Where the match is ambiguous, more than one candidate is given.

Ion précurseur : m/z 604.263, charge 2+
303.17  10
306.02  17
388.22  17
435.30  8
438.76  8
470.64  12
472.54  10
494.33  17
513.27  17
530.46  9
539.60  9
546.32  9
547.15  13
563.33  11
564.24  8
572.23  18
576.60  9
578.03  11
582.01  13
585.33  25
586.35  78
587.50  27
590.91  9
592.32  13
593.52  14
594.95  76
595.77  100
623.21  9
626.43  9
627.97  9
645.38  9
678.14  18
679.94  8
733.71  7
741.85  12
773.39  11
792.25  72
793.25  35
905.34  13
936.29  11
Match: MGNINDQEMR
Estimated confidence: 99%
Modified residues: none
Chemical formula: C46H78N16O18S2
Calculated monoisotopic mass: 1206.5121 Da
Intensity explained: 37%
Cleavages seen: 6 of 9
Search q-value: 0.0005
From protein: phosphoribosylformylglycinamidine cyclo-ligase (KP509_10G015700, A0A8T2TV58)
Location: 320-329
Order taken from the database: M1-N3, M9-R10
Ions assigned:
594.95 → precursor-H2O++
792.25 → y(6)+
793.25 → y(6)+ iso1
678.14 → y(5)+
388.22 → a(4)+
306.02 → y(2)+
905.34 → y(7)+
773.39 → b(7)+
563.33 → y(4)+
303.17 → b(3)+
645.38 → b(6)+
435.30 → y(3)+

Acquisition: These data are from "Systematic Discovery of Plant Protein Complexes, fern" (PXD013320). Derived from Ceratopteris richardii. Sample conditions: run type: fraction series; material: frond extract; extract: native extract, size exclusion chromatography. The protease used was trypsin. Source instrument: Orbitrap Fusion. Fragment masses are of low resolution, good to about 0.5 m/z.